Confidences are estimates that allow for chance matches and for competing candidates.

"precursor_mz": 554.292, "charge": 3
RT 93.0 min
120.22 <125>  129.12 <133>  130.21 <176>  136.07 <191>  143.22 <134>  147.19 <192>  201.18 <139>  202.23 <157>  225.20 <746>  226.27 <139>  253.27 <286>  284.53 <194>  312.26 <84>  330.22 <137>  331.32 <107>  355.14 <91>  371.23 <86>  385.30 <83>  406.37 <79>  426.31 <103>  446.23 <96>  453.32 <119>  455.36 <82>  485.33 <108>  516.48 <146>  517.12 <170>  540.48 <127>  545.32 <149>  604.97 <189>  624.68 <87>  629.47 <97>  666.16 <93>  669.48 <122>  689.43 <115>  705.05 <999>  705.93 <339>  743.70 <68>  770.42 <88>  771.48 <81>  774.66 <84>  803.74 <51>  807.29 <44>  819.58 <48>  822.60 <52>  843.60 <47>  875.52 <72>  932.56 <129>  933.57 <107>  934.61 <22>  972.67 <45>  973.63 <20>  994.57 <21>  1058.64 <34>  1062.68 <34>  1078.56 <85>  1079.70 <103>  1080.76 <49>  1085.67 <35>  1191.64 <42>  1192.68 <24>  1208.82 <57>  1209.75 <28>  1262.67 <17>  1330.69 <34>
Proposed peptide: (+26)-ILAEEFGWDKDLAK (80%)
Precursor neutral mass: 1659.854 Da
Peak labels: 120.22 is imm. F | 129.12 is y1-H2O | 130.21 is y1-NH3 | 147.19 is y1 | 201.18 is y2-NH3 | 225.20 is a2 | 253.27 is b2 | 331.32 is y3 | 446.23 is y4 | 453.32 is b4 | 540.48 is y9²⁺ | 604.97 is y10²⁺ | 666.16 is b11²⁺ | 669.48 is y11²⁺ | 689.43 is y6 | 705.05 is y12²⁺ | 875.52 is y7 | 932.56 is y8 | 972.67 is b8 | 973.63 is b8 13C | 1062.68 is y9-NH3 | 1079.70 is y9 | 1080.76 is y9 13C | 1191.64 is y10-NH3 | 1192.68 is y10-NH3 13C | 1208.82 is y10 | 1209.75 is y10 13C | 1330.69 is b11

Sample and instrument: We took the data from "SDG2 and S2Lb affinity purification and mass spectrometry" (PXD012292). The sample material stems from Arabidopsis thaliana. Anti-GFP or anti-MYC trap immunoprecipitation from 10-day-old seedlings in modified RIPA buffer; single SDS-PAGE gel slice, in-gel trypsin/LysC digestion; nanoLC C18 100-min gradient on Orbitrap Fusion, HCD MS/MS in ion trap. The peptides come from proteins digested with trypsin. The instrument was Orbitrap Fusion. Expect fragment mass errors of up to 0.5 m/z.